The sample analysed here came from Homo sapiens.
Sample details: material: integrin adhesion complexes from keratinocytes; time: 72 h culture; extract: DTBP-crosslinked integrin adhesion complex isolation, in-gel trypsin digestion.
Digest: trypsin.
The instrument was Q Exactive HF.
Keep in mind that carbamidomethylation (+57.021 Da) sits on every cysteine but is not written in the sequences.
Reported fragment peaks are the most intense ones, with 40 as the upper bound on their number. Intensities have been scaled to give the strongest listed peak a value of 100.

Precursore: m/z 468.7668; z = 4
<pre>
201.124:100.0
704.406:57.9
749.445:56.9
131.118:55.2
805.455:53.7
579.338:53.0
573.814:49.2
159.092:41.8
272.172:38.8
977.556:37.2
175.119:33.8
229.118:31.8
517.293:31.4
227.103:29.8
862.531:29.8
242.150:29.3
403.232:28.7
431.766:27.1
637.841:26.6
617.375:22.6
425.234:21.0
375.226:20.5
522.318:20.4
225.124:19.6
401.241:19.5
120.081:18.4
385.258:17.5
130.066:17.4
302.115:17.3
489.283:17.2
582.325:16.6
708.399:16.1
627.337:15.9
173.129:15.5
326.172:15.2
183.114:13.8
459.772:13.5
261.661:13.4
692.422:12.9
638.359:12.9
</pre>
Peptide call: LSLSPEVLDLTSNSLKR - 99%
Modifications: none
Monoisotopic mass: 1871.0364 Da
Precursor error: +0.9 ppm
Backbone bonds with an ion: 9 of 16
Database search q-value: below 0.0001
Species: Homo sapiens
Measured neutral mass: 1871.038 Da
Residues whose order the peaks leave open: L1-S2, L3-S4, P5-E6, V7-L8, N13-K16
Peak labels: b2 (201.124) | y6 (704.406) | y7 (805.455) | y1 (175.119) | y9²⁺ (517.293) | y7²⁺ (403.232) | y5 (617.375) | b4 (401.241) | b7-H2O (708.399) | b6 (627.337) | a2 (173.129) | internal PEV (326.172) | b2-H2O (183.114) | y8²⁺ (459.772)